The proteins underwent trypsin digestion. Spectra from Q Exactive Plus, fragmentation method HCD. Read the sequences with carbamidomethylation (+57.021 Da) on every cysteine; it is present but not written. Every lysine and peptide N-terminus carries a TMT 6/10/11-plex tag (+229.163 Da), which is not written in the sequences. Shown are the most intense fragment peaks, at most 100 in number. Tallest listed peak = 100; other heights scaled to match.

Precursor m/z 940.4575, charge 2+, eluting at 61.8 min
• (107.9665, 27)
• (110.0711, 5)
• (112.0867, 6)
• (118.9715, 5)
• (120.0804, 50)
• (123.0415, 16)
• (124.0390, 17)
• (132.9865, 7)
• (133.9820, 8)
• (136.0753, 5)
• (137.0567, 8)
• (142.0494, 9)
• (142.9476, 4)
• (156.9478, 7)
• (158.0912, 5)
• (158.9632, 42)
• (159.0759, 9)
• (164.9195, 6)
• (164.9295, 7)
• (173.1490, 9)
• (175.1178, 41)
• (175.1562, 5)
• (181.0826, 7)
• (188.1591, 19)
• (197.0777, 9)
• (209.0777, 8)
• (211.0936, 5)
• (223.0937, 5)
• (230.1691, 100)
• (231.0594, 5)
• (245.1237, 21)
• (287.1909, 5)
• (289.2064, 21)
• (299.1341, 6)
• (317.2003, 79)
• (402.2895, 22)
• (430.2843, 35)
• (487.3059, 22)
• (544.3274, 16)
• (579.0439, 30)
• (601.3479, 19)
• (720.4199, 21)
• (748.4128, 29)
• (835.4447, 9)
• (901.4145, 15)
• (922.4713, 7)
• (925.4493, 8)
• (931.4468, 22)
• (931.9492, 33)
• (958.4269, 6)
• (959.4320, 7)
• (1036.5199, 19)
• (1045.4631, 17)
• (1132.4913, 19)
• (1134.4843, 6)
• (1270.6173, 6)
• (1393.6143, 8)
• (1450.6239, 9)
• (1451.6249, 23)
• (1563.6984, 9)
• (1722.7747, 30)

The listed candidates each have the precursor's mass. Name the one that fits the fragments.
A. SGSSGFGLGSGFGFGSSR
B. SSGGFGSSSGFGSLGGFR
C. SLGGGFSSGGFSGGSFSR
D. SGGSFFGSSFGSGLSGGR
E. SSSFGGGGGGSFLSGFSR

Answer: C, SLGGGFSSGGFSGGSFSR.

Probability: 99%
What each peak is: [(112.0867, "immonium R-NH3"), (120.0804, "immonium F"), (158.0912, "y1-NH3"), (175.1178, "y1"), (230.1691, "cleaved tag"), (245.1237, "y2-NH3"), (289.2064, "a1"), (317.2003, "b1"), (402.2895, "a2"), (430.2843, "b2"), (487.3059, "b3"), (544.3274, "b4"), (601.3479, "b5"), (720.4199, "a6"), (748.4128, "b6"), (835.4447, "b7"), (901.4145, "y9"), (922.4713, "b8"), (931.4468, "precursor-H2O^2+"), (931.9492, "precursor-NH3^2+"), (958.4269, "y10"), (959.4320, "y10 isotope"), (1036.5199, "b10"), (1045.4631, "y11"), (1132.4913, "y12"), (1270.6173, "b12"), (1393.6143, "y15"), (1450.6239, "y16"), (1563.6984, "y17")]